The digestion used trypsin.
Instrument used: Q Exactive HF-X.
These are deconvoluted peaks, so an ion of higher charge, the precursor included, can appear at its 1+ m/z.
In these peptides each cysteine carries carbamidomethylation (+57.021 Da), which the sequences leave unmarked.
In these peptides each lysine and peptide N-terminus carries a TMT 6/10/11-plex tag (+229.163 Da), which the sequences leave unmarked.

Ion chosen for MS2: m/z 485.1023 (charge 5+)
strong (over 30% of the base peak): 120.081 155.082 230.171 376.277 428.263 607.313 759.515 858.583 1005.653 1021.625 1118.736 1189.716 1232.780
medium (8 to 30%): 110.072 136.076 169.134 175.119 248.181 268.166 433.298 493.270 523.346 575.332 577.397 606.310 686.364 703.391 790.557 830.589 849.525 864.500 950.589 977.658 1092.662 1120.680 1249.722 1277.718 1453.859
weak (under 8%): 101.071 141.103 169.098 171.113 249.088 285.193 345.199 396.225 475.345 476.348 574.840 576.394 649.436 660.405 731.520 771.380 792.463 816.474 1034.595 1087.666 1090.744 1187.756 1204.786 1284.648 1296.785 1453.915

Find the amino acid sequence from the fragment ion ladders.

Precursor m/z 485.1023 at 5+ works out to 2420.475 Da neutral mass.

For the y series, read from the C-terminus and start from water plus a proton (19.018):
y1 376.277: +357.259 = K(+229.16)
y2 433.298: +57.021 = G
y3 790.557: +357.259 = K(+229.16)
y4 950.589: +160.032 = C(+57.02)
y5 1021.625: +71.036 = A
y6 1092.662: +71.037 = A
y7 1189.716: +97.054 = P
From the last y ion to the whole peptide (MH+): 1231.77 = an unread stretch

b ladder (N-terminus first), start = proton (1.007):
b ion 759.515: +758.508 = an unread stretch
b ion 858.583: +99.068 = V
b ion 1005.653: +147.070 = F
b ion 1118.736: +113.083 = L/I
b ion 1232.780: +114.044 = N

So far the sequence reads {758.508}VFLNPAACKGK, with masses in place of the unread parts. Leu and Ile weigh the same, so both are written L.

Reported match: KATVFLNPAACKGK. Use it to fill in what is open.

- (tmt)-K(tmt)AT: calculated 758.506, observed 758.508
Peptide mass: 2420.475 Da (calculated).

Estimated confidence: very strong, 99%
Marked peaks: 120.081 imm. F; 141.103 int. PA-CO; 169.098 int. PA; 230.171 whole tag; 376.277 y1+; 396.225 int. LNPA; 433.298 y2+; 731.520 a3+; 759.515 b3+; 790.557 y3+; 816.474 b11++; 830.589 a4+; 858.583 b4+; 950.589 y4+; 977.658 a5+; 1005.653 b5+; 1021.625 y5+; 1090.744 a6+; 1092.662 y6+; 1118.736 b6+; 1189.716 y7+; 1204.786 a7+; 1232.780 b7+